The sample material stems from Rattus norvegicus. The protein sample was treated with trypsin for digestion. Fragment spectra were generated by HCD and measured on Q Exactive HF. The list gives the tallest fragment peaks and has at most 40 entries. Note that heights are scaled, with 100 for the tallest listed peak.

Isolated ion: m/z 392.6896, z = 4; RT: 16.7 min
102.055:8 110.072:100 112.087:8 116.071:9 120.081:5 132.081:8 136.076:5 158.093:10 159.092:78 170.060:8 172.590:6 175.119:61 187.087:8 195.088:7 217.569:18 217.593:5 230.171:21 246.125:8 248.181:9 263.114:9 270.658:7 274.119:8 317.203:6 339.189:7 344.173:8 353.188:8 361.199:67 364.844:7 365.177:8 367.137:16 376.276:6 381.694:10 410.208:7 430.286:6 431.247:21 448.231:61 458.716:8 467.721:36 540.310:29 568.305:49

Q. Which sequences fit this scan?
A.
  (tmt)-SGGHHGGDWSWR: 0.99

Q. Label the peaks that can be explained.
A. immonium H 110.072, immonium R-NH3 112.087, y1-NH3+ 158.093, immonium W 159.092, y2-NH3++ 172.590, y1+ 175.119, internal GH 195.088, tag ion 230.171, internal WS-CO 246.125, internal WS 274.119, b1+ 317.203, y2-NH3+ 344.173, b5++ 353.188, y2+ 361.199, internal HGGD 367.137, b6++ 381.694, b7++ 410.208, b3+ 431.247, y3+ 448.231, b8-H2O++ 458.716, b8++ 467.721, a4+ 540.310, b4+ 568.305

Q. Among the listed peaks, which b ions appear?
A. b1, b3, b4, b5, b6, b7 and b8.

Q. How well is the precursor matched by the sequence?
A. Against the calculated m/z of 392.6893, the error is +0.9 ppm.

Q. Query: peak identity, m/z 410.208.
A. The ion at m/z 410.208 is b7++, corresponding to the first 7 residues (SGGHHGG), charge 2+.

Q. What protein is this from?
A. Mannosyl-oligosaccharide glucosidase (Mogs, O88941), residues 175 to 186.